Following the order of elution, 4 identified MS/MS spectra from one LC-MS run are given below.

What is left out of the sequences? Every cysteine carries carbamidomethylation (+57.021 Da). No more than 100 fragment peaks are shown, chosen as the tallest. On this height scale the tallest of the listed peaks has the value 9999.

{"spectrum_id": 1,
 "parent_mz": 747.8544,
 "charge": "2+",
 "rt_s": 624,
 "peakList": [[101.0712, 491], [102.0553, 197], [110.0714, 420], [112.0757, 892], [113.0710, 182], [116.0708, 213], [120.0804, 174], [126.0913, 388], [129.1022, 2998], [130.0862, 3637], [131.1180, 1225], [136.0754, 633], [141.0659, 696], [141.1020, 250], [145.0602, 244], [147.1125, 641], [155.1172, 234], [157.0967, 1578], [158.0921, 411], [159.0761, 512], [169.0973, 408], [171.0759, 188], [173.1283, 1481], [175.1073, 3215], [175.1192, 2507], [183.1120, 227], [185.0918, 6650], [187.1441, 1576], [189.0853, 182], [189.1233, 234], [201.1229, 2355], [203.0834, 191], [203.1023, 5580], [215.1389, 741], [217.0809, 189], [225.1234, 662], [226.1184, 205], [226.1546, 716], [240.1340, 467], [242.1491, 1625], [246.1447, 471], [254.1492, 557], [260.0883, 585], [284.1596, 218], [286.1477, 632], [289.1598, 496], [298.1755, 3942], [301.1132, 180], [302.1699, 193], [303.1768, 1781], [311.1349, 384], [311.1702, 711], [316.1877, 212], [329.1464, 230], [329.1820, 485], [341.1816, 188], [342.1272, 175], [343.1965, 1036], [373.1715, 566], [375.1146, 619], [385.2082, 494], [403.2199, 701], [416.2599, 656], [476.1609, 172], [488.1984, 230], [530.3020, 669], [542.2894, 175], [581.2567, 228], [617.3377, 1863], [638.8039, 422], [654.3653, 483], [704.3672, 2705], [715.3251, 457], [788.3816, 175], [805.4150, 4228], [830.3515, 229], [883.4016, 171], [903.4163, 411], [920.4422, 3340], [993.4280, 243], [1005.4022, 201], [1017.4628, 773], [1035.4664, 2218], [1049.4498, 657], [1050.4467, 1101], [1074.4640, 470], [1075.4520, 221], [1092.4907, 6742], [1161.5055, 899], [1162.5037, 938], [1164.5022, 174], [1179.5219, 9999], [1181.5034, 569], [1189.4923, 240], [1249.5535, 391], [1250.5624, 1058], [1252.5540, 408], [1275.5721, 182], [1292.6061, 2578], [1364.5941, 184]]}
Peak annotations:
Imm-Q	101.0712
int. SG	145.0602
y1-NH3	158.0921
int. TS-H2O	171.0759
int. LS-CO	173.1283
a2	175.1073
y1	175.1192
int. LS-H2O	183.1120
b2-H2O	185.0918
int. TL-CO	187.1441
int. TS	189.0853
int. LS	201.1229
b2	203.1023
int. TL	215.1389
int. DT	217.0809
int. IQ	242.1491
int. SGD	260.0883
int. TLS-H2O	284.1596
y2-NH3	286.1477
b3-H2O	298.1755
int. TLS	302.1699
y2	303.1768
b3	316.1877
int. LSGD	373.1715
int. SGDD	375.1146
b4-H2O	385.2082
b4	403.2199
y3	416.2599
y4	530.3020
y11-H2O²⁺	581.2567
y5	617.3377
y6	704.3672
y7-NH3	788.3816
y7	805.4150
y8-NH3	903.4163
y8	920.4422
y9-H2O	1017.4628
y9	1035.4664
y10	1092.4907
y11-H2O	1161.5055
y11-NH3	1162.5037
y11	1179.5219
y12-NH3	1275.5721
y12	1292.6061
Interpretation: TTLSGDDTSSNIQR
Certainty: very high, 99%
Taxon: Homo sapiens; Neutral mass: 1493.694 Da

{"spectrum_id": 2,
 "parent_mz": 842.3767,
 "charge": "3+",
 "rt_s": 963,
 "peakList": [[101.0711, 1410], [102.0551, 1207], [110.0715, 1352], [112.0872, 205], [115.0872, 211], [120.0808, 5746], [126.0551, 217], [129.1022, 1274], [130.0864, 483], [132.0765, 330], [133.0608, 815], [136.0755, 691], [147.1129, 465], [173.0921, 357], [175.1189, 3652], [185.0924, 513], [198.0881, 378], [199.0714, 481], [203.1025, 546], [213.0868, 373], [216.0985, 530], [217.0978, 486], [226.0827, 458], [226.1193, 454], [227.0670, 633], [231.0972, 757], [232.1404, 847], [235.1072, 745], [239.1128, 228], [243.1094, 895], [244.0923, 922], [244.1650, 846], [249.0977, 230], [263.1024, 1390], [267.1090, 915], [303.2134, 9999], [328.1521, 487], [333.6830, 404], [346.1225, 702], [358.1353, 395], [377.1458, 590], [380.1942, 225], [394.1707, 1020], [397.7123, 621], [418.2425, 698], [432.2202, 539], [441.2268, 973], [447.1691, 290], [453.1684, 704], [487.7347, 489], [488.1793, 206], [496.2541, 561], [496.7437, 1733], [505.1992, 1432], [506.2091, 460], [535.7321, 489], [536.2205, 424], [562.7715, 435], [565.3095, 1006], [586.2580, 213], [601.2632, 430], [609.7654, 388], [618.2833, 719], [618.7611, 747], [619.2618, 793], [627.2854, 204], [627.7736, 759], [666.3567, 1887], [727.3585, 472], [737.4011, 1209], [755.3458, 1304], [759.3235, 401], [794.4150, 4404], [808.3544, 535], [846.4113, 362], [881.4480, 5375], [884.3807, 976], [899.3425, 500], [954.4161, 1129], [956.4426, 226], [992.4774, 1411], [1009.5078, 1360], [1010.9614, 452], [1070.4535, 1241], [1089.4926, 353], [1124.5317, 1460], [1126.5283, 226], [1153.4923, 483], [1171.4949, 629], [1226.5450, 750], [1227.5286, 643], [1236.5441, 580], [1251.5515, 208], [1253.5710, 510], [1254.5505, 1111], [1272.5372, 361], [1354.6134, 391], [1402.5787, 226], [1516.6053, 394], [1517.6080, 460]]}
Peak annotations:
Imm-Q	101.0711
Imm-E	102.0551
Imm-H	110.0715
Imm-R-NH3	112.0872
Imm-F	120.0808
int. AT	173.0921
y1	175.1189
int. TT-H2O	185.0924
int. QS-H2O	198.0881
int. TT	203.1025
int. TE-H2O	213.0868
int. QS	216.0985
int. TE	231.0972
a2	235.1072
int. HE-CO	239.1128
int. NQ	243.1094
int. DQ	244.0923
int. HE-H2O	249.0977
b2	263.1024
int. HE	267.1090
y2	303.2134
y5²⁺	333.6830
int. TED	346.1225
int. DNQ	358.1353
b3	377.1458
int. IHE	380.1942
y7²⁺	397.7123
y3	418.2425
y8-H2O²⁺	432.2202
y8²⁺	441.2268
int. DTTE	447.1691
b4-NH3	488.1793
y9-H2O²⁺	496.2541
y9-NH3²⁺	496.7437
b4	505.1992
b9²⁺	535.7321
y10²⁺	562.7715
y4	565.3095
b10²⁺	586.2580
b5-NH3	601.2632
b5	618.2833
y11²⁺	627.2854
b11-H2O²⁺	627.7736
y5	666.3567
y6	737.4011
b6	755.3458
y7	794.4150
y8	881.4480
b7	884.3807
y17²⁺	954.4161
y9-NH3	992.4774
y9	1009.5078
y18²⁺	1010.9614
b9	1070.4535
y10	1124.5317
b10-H2O	1153.4923
b10	1171.4949
y11-NH3	1236.5441
y11	1253.5710
b11-H2O	1254.5505
b11	1272.5372
y12	1354.6134
b13	1516.6053
b13+i	1517.6080
Interpretation: FDNQIHEADTTEDQSGATFDKR
Certainty: very high, 99%
Taxon: Homo sapiens; Neutral mass: 2524.108 Da

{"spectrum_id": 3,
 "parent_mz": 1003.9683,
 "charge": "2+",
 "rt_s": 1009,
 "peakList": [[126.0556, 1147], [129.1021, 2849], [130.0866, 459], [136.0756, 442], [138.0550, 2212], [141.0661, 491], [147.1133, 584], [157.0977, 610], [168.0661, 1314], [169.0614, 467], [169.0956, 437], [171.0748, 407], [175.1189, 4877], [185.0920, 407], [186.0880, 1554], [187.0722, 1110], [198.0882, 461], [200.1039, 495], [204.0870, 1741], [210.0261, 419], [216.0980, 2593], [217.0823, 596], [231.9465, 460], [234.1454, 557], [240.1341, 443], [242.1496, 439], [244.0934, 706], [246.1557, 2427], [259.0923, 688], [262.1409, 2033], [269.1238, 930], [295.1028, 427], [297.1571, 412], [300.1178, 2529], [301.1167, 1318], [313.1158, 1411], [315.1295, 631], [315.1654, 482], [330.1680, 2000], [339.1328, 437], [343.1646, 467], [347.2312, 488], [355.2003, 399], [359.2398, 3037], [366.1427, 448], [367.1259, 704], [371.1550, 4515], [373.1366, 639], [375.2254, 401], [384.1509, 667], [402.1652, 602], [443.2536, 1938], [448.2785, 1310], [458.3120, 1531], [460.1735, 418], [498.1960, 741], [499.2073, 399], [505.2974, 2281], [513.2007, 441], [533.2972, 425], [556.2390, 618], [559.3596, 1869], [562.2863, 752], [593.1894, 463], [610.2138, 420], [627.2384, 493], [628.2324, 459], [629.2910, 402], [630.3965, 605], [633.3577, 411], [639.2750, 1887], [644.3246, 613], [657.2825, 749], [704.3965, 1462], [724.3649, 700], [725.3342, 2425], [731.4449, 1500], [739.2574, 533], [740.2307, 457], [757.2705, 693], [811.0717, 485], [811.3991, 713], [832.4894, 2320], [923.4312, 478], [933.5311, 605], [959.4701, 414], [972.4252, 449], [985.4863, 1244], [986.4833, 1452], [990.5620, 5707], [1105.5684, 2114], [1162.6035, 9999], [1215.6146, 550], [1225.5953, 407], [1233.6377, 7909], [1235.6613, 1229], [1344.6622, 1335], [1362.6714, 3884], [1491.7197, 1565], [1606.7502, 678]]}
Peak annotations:
b2-NH3	169.0614
y1	175.1189
b2	186.0880
int. TN-H2O	198.0882
int. TN	216.0980
int. N(+0.98)T	217.0823
int. NE	244.0934
y2	246.1557
int. EE	259.0923
b3	301.1167
y3	359.2398
int. NEE	373.1366
b4-H2O	384.1509
b4	402.1652
y4	458.3120
b5-H2O	498.1960
y5	559.3596
b6-H2O	627.2384
b6-NH3	628.2324
y6	630.3965
y7	731.4449
b7-NH3	757.2705
y8	832.4894
y9	933.5311
y10	990.5620
y11	1105.5684
y12	1162.6035
y13-H2O	1215.6146
y13	1233.6377
y14-H2O	1344.6622
y14	1362.6714
y15	1491.7197
Interpretation: ANN(+0.98)TNEEAGDGTTTATVLAR
Certainty: high, 85%
Alternatives: AN(+0.98)NTNEEAGDGTTTATVLAR, very low, 10%
The fragments leave the site open.
Taxon: Homo sapiens; Neutral mass: 2005.922 Da

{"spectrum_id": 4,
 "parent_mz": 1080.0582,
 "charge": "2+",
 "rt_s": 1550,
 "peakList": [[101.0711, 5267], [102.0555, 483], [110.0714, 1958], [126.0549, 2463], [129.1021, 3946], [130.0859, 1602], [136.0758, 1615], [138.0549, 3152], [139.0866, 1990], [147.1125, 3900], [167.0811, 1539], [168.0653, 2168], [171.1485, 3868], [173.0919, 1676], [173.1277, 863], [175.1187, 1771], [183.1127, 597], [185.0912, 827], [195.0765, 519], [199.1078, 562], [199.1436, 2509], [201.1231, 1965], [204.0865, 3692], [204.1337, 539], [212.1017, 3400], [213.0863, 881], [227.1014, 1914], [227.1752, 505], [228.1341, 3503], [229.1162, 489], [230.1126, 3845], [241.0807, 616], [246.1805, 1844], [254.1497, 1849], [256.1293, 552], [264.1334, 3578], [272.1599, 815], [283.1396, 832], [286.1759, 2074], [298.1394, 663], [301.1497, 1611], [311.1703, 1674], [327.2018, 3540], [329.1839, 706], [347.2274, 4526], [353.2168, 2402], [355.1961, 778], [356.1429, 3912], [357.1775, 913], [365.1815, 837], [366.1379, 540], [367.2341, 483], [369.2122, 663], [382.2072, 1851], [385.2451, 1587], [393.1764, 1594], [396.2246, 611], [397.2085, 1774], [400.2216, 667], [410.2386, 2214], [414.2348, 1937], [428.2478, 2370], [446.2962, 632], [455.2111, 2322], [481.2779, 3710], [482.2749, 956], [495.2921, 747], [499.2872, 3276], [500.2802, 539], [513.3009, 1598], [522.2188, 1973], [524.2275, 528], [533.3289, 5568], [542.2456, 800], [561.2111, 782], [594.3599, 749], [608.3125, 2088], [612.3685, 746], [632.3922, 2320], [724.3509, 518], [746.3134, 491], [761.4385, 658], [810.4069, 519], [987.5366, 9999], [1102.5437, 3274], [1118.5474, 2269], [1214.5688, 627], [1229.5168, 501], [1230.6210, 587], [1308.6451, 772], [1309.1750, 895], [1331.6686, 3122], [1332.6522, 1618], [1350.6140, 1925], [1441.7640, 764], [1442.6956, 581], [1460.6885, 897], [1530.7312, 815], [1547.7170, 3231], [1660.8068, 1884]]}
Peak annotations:
Imm-Q	101.0711
Imm-E	102.0555
y1-H2O	129.1021
y1-NH3	130.0859
y1	147.1125
a2	171.1485
b2	199.1436
y2	246.1805
int. ALS-H2O	254.1497
int. ALS	272.1599
int. QTA-H2O	283.1396
int. TAL	286.1759
int. QTA	301.1497
int. VQT-H2O	311.1703
b3	327.2018
int. VQT	329.1839
y3	347.2274
int. PEE	356.1429
b4-H2O	410.2386
int. QTAL	414.2348
b4	428.2478
y4	446.2962
int. PEEV	455.2111
b5-H2O	481.2779
b5	499.2872
y5	533.3289
int. PEEVS	542.2456
b6-H2O	594.3599
b6	612.3685
y6	632.3922
y7	761.4385
y9	987.5366
y10	1102.5437
y11	1230.6210
y12	1331.6686
y13-H2O	1442.6956
y13	1460.6885
y14-NH3	1530.7312
y14	1547.7170
y15	1660.8068
Interpretation: VVQTALSETQDPEEVSVTVK
Certainty: very high, 99%
Taxon: Homo sapiens; Neutral mass: 2158.102 Da

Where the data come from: The biological source of the sample is Homo sapiens. Conditions of this sample: run type: fraction series; material: post-mortem brain tissue; clinical group: dementia; fraction: ERLIC fraction 12. MS/MS fragmentation: HCD.